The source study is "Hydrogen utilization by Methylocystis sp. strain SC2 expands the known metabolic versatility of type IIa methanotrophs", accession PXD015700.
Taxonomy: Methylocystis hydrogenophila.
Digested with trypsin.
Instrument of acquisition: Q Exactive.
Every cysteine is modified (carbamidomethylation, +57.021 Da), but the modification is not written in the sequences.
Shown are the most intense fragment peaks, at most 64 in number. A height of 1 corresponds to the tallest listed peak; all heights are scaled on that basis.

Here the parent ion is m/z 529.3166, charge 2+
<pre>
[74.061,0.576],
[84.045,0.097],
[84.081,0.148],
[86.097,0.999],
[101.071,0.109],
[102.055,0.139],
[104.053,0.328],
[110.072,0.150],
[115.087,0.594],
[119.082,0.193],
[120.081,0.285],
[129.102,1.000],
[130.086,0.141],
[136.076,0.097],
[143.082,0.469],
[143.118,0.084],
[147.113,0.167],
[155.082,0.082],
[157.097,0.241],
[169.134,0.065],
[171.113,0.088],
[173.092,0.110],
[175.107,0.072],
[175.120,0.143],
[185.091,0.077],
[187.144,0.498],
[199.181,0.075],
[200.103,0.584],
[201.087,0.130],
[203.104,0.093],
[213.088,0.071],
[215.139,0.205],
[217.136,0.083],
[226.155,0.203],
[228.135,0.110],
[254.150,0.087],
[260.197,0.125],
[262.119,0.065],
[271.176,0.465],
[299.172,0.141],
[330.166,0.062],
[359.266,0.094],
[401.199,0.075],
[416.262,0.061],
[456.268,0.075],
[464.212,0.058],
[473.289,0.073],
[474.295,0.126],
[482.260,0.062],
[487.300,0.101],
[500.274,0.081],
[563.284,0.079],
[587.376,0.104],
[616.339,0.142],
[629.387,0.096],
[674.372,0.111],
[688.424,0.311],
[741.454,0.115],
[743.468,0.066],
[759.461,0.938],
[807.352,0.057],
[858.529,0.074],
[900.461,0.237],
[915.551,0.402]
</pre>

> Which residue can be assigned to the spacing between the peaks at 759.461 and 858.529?
The residue matching the gap of 99.068 is valine (V), residue mass 99.068.

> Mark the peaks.
y1 +K = 147.113, y2 +L = 260.197, y3 +V = 359.266, y4 +D = 474.295, y5 +L = 587.376, y6 +T = 688.424, y7 +A = 759.461, y8 +V = 858.529, y9 +G = 915.551, b2 +AA = 143.082, b3 +G = 200.103, b4 +V = 299.172, y1-H2O = 129.102, y1-NH3 = 130.086, y7-H2O = 741.454, a2 = 115.087, a4 = 271.176, int(VA-CO) = 143.118, int(AT-H2O) = 155.082, int(GV) = 157.097, int(VA) = 171.113, int(AT) = 173.092, int(TL-CO) = 187.144, int(TL) = 215.139, int(AGV) = 228.135, int(TLD) = 330.166, imm(T) = 74.061, imm(K-NH3) = 84.081, imm(L/I) = 86.097

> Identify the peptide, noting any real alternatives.
AAGVATLDVLK, confident, 99%

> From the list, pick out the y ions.
y1, y2, y3, y4, y5, y6, y7, y8 and y9.